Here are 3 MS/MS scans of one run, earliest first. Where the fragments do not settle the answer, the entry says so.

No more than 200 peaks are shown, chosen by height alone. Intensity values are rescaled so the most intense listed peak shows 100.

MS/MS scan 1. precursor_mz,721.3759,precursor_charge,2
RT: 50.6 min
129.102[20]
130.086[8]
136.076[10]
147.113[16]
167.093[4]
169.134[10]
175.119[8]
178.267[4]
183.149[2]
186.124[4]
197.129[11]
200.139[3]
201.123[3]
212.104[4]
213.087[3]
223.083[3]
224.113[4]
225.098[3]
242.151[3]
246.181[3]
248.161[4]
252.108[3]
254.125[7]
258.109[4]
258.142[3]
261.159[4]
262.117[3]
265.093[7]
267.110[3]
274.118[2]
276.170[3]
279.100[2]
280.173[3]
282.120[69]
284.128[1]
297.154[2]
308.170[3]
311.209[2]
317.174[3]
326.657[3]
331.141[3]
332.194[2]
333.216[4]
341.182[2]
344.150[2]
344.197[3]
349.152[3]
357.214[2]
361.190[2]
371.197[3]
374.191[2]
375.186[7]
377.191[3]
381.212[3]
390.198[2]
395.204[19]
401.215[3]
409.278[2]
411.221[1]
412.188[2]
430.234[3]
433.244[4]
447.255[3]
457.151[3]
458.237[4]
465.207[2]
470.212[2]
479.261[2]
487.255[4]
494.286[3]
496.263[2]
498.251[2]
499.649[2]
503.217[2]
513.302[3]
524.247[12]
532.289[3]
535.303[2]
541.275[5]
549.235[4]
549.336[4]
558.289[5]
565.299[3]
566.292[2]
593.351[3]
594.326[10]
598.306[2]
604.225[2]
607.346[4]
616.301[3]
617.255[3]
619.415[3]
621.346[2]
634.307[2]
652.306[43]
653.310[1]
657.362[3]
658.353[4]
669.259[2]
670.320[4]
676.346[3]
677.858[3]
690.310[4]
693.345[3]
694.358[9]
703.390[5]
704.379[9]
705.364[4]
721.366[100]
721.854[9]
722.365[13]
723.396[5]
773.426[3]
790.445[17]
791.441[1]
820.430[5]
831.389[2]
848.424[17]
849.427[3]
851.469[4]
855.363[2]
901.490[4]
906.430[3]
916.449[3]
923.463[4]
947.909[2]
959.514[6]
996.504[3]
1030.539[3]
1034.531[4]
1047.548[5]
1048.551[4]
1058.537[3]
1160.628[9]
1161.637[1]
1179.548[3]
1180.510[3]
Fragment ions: 147.113 (y1) | 246.181 (y2) | 333.216 (y3) | 447.255 (y4) | 594.326 (y5) | 790.445 (y7) | 1047.548 (y9) | 1160.628 (y10) | 677.858 (y11(2+)) | 282.120 (b2) | 395.204 (b3) | 524.247 (b4) | 652.306 (b5) | 375.186 (b6(2+)) | 848.424 (b7) | 498.251 (b8(2+)) | 129.102 (y1-18) | 130.086 (y1-17) | 430.234 (y4-17) | 773.426 (y7-17) | 377.191 (b3-18) | 831.389 (b7-17) | 1179.548 (b10-17) | 254.125 (a2) | 820.430 (a7) | 169.134 (int(PV-28)) | 197.129 (int(PV)) | 258.109 (int(EQ)) | 262.117 (int(FN)) | 308.170 (int(H(+57.02)L)) | 331.141 (int(FNS-18)) | 344.197 (int(PVF)) | 349.152 (int(FNS)) | 458.237 (int(PVFN)) | 653.310 (b5 13C) | 791.441 (y7 13C) | 849.427 (b7 13C) | 1048.551 (y9 13C) | 1161.637 (y10 13C)
Peptide: SH(+57.02)LEQPVFNSVK
Assignment confidence: moderate, 70%

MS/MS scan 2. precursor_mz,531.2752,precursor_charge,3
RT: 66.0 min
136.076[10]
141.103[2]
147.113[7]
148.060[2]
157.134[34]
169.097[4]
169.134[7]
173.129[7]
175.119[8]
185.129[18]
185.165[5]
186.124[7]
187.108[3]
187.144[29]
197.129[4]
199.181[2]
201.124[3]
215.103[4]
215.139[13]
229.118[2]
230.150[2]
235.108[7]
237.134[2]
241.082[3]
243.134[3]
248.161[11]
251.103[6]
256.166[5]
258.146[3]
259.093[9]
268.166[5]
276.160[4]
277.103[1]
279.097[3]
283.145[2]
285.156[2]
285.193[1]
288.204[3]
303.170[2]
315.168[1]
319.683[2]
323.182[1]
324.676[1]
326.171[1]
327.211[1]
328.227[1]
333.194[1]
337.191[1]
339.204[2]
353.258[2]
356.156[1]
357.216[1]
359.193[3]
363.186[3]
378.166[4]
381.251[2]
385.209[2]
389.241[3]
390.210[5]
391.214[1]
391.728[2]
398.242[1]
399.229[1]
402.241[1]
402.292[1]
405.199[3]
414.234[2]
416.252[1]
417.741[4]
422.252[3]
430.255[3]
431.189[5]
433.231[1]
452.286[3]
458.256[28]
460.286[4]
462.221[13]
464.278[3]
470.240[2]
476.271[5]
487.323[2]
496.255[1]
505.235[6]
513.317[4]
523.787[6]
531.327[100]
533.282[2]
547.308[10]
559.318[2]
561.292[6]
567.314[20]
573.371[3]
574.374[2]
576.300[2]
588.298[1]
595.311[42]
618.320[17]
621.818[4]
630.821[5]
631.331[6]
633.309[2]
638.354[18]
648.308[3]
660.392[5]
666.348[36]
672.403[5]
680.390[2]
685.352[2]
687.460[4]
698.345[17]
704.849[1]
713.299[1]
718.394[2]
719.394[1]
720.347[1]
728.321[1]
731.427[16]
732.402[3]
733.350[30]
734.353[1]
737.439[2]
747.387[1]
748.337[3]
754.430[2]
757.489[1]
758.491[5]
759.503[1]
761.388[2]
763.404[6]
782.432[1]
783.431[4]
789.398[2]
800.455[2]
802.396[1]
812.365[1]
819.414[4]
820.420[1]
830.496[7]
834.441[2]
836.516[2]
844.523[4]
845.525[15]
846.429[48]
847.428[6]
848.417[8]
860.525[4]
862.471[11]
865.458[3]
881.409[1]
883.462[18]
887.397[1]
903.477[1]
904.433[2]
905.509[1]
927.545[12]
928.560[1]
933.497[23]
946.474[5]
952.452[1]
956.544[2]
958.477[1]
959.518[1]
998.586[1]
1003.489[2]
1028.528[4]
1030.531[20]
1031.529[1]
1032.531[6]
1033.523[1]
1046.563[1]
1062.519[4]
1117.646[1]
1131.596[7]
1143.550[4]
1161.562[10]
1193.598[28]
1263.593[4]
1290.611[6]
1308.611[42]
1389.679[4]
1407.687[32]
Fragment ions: 148.060 (y1) | 277.103 (y2) | 405.199 (y3) | 462.221 (y4) | 561.292 (y5) | 698.345 (y6) | 883.462 (y7) | 1030.531 (y8) | 1193.598 (y9) | 1308.611 (y10) | 1407.687 (y11) | 185.129 (b2) | 399.229 (b4) | 259.093 (y2-18) | 865.458 (y7-18) | 433.231 (y7-18(2+)) | 588.298 (y9-18(2+)) | 1290.611 (y10-18) | 1389.679 (y11-18) | 157.134 (a2) | 285.193 (int(VGK)) | 315.168 (int(GKE)) | 378.166 (int(VDY)) | 414.234 (int(VGKE)) | 422.252 (int(K(+57.02)HV)) | 496.255 (int(YFK(+57.02))) | 136.076 (Imm-Y) | 1031.529 (y8 13C)
Peptide: ALVDYFK(+57.02)HVGKEE
Assignment confidence: moderate, 70%

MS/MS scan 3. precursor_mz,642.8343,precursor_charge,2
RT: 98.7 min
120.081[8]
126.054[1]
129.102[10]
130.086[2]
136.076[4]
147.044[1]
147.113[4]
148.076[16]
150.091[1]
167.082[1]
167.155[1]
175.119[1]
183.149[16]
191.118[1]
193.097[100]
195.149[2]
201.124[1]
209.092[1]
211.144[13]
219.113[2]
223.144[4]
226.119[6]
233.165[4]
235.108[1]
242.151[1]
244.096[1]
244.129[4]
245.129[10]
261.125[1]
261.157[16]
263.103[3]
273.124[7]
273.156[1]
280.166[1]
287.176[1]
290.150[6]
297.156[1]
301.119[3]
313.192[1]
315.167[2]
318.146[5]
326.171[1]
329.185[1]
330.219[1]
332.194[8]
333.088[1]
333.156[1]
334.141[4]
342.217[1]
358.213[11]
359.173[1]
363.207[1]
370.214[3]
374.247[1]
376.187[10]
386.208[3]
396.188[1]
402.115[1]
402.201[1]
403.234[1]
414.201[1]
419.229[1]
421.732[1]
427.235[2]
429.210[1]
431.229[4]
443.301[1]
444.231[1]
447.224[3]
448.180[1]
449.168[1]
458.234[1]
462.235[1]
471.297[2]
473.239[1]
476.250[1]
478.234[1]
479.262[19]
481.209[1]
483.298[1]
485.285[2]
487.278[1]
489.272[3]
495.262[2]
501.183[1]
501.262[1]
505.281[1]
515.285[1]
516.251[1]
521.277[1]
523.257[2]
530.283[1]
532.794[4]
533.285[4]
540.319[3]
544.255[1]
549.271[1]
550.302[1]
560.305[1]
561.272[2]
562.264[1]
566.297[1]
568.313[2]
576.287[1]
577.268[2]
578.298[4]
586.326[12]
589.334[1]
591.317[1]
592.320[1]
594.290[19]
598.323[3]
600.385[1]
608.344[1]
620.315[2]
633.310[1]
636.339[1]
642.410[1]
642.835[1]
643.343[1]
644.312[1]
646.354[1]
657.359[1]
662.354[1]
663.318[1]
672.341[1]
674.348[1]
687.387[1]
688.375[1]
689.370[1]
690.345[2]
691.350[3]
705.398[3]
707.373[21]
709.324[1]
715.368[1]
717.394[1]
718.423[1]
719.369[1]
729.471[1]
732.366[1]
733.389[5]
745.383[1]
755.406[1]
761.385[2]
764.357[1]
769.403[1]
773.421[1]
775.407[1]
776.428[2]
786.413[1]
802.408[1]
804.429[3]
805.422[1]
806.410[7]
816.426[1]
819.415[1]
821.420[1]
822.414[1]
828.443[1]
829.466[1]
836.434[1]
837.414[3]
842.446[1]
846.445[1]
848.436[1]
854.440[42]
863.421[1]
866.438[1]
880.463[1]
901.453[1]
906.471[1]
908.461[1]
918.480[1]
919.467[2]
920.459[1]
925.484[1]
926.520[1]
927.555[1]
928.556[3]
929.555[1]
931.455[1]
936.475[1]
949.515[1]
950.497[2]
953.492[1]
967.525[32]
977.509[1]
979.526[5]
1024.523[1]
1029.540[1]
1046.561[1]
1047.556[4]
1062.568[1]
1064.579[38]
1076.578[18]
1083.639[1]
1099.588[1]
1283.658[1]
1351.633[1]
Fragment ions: 147.113 (y1) | 261.157 (y2) | 332.194 (y3) | 479.262 (y4) | 594.290 (y5) | 707.373 (y6) | 854.440 (y7) | 967.525 (y8) | 1064.579 (y9) | 532.794 (y9(2+)) | 318.146 (b2) | 431.229 (b3) | 578.298 (b4) | 806.410 (b6) | 1024.523 (b8) | 129.102 (y1-18) | 130.086 (y1-17) | 244.129 (y2-17) | 315.167 (y3-17) | 462.235 (y4-17) | 577.268 (y5-17) | 690.345 (y6-17) | 836.434 (y7-18) | 837.414 (y7-17) | 949.515 (y8-18) | 950.497 (y8-17) | 1046.561 (y9-18) | 1047.556 (y9-17) | 193.097 (a1) | 290.150 (a2) | 403.234 (a3) | 550.302 (a4) | 642.835 (precursor(2+)) | 183.149 (int(PL-28)) | 191.118 (int(FA-28)) | 211.144 (int(PL)) | 219.113 (int(FA)) | 235.108 (int(DF-28)) | 263.103 (int(DF)) | 333.156 (int(FAN)) | 334.141 (int(DFA)) | 358.213 (int(PLF)) | 374.247 (int(LFL)) | 376.187 (int(FLD)) | 447.224 (int(LDFA)) | 471.297 (int(PLFL)) | 489.272 (int(LFLD)) | 523.257 (int(FLDF)) | 586.326 (int(PLFLD)) | 733.389 (int(PLFLDF)) | 120.081 (Imm-F) | 136.076 (Imm-Y)
Peptide: (+57.02)-YPLFLDFANK
Assignment confidence: strong, 85%

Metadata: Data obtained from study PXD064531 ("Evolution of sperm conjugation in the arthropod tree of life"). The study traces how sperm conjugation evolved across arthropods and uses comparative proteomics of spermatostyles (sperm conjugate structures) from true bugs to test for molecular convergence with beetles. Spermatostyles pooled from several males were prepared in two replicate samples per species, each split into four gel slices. The sample: organism: Cuerna striata; material: spermatostyles (pooled from several males); extract: SDS-PAGE gel slice, in-gel tryptic digest; fraction: gel slice 3. The digest was prepared with trypsin. Data were collected on Orbitrap Fusion Lumos.